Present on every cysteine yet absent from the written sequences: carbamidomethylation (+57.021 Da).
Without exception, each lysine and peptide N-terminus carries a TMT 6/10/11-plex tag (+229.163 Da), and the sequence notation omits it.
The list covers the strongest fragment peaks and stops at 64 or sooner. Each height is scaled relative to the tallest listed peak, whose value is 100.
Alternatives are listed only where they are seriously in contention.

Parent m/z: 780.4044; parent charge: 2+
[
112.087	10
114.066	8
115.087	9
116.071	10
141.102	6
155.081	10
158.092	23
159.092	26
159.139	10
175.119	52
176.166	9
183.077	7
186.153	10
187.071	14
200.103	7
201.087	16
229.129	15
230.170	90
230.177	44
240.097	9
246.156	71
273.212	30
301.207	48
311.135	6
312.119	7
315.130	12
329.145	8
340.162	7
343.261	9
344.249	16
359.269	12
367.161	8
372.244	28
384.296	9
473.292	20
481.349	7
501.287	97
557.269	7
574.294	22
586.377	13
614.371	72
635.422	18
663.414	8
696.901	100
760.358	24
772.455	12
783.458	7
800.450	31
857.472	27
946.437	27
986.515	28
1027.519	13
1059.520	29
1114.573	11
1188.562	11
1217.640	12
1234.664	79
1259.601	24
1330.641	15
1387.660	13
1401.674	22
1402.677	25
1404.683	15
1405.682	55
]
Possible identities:
1. AAELWGEQAEAR (prob. 99%)
PTMs: only the fixed ones | Elemental formula: C65[13C]4H107N18[15N]O22 | Theoretical neutral mass: 1558.7943 Da | Intensity explained: 62% | Bonds covered: 10 of 11 | Species: Homo sapiens | Precursor neutral mass: 1558.794 Da | Stretches of unproven order: A9-E10
Annotated peaks: 501.29 [b3], 230.17 [whole tag], 614.37 [b4], 246.16 [y2], 175.12 [y1], 301.21 [b1], 800.45 [b5], 273.21 [a1], 1059.52 [y9], 372.24 [b2], 986.52 [b7], 857.47 [b6], 946.44 [y8], 159.09 [Imm-W], 760.36 [y7], 1259.60 [y11], 158.09 [y1-NH3], 574.29 [y5], 473.29 [a3], 201.09 [internal AE], 344.25 [a2], 229.13 [y2-NH3], 187.07 [internal GE], 586.38 [a4], 315.13 [internal GEQ], 772.46 [a5], 1188.56 [y10], 1114.57 [b8], 112.09 [Imm-R-NH3], 329.15 [internal EQA], 183.08 [internal AE-H2O], 557.27 [y5-NH3], 200.10 [internal QA], 311.14 [internal EQA-H2O]

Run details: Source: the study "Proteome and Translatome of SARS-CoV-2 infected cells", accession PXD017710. Organism: Homo sapiens. Recorded for this sample: run type: fraction series; material: cells; fraction: 2. Peptides were produced with trypsin as the protease. Tandem mass spectra were obtained on Q Exactive HF by means of HCD fragmentation.